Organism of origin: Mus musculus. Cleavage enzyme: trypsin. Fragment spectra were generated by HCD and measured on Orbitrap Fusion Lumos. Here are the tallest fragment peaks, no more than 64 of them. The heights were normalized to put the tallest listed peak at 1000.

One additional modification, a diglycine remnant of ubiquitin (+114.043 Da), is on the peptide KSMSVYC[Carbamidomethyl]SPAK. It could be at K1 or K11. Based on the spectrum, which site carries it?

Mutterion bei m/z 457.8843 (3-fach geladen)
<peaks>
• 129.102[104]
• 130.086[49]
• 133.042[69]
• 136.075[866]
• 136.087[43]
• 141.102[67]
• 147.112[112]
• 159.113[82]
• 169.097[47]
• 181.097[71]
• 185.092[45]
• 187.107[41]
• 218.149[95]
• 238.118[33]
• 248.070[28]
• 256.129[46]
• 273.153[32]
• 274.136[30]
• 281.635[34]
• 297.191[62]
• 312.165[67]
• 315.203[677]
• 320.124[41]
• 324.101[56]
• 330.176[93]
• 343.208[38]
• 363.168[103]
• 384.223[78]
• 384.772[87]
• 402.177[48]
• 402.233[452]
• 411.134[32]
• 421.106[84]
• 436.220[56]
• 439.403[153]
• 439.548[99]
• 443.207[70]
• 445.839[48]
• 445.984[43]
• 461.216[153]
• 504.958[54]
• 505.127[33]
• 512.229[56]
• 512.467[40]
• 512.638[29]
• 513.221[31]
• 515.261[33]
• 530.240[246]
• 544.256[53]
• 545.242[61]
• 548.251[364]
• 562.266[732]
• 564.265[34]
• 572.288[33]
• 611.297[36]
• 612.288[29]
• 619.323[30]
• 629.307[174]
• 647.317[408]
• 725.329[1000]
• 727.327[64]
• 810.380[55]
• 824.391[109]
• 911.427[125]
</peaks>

K1 fits y3 at 315.203, y5 at 562.266 and y6 at 725.329; the alternative, K11, fails to. The residue carrying it is K1: K[GG]SMSVYC[Carbamidomethyl]SPAK.

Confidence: 0.99
Peak identities: 725.329 y6; 136.075 Y immonium; 562.266 y5; 315.203 y3; 402.233 y4; 647.317 b5; 548.251 b4; 530.240 b4-H2O; 629.307 b5-H2O; 461.216 b3; 911.427 y8; 147.112 y1; 824.391 y7; 129.102 y1-H2O; 363.168 y6++; 218.149 y2; 330.176 b2; 159.113 int(SV-CO); 384.223 y4-H2O; 443.207 b3-H2O; 133.042 C(cam) immonium; 141.102 int(PA-CO); 312.165 b2-H2O; 297.191 y3-H2O; 545.242 y5-NH3; 324.101 int(YC[Carbamidomethyl]); 810.380 b6; 544.256 y5-H2O; 130.086 y1-NH3; 169.097 int(PA); 256.129 int(SPA); 185.092 int(SP); 187.107 int(SV); 281.635 y5++; 238.118 int(SPA-H2O); 411.134 int(YC[Carbamidomethyl]S); 513.221 y9-NH3++; 619.323 a5; 248.070 int(C[Carbamidomethyl]S)